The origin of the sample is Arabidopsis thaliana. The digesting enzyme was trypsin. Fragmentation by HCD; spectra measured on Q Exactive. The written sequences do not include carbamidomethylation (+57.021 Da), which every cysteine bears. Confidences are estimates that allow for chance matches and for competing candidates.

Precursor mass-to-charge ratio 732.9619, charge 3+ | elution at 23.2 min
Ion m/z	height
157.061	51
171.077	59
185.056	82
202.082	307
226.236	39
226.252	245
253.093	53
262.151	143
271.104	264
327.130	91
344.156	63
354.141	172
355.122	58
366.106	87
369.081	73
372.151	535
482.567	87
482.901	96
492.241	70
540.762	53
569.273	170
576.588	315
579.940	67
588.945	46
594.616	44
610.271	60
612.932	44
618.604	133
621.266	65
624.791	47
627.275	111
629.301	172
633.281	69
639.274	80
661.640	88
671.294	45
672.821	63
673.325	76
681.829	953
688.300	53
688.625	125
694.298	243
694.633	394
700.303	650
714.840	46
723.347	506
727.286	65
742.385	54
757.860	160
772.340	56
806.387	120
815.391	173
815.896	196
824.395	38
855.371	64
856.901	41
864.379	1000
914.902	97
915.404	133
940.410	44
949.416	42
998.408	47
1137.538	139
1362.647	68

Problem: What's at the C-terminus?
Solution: Arginine [R].

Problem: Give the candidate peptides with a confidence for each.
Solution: SNS(+79.97)TPST(+79.97)PQGGGSHLHTESR, probable

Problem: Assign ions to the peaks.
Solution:
864.379  y16++
681.829  y13++
700.303  parent-H3PO4+++
372.151  b4-H3PO4
723.347  y14-H3PO4++
202.082  b2
271.104  b3-H3PO4
815.896  y16-H3PO4++ 13C
815.391  y16-H3PO4++
629.301  y5
569.273  y11++
262.151  y2
1137.538  y11
915.404  y17++ 13C
914.902  y17++
366.106  int(S(+79.97)TP)
185.056  b2-NH3
673.325  y13-H2O++ 13C
369.081  b3
492.241  y4
1362.647  y13
727.286  parent-NH3+++
855.371  y16-H2O++
672.821  y13-H2O++
610.271  y17+++
772.340  y14++
742.385  y6
540.762  y10++
624.791  y12-NH3++
998.408  y18++
949.416  y18-H3PO4++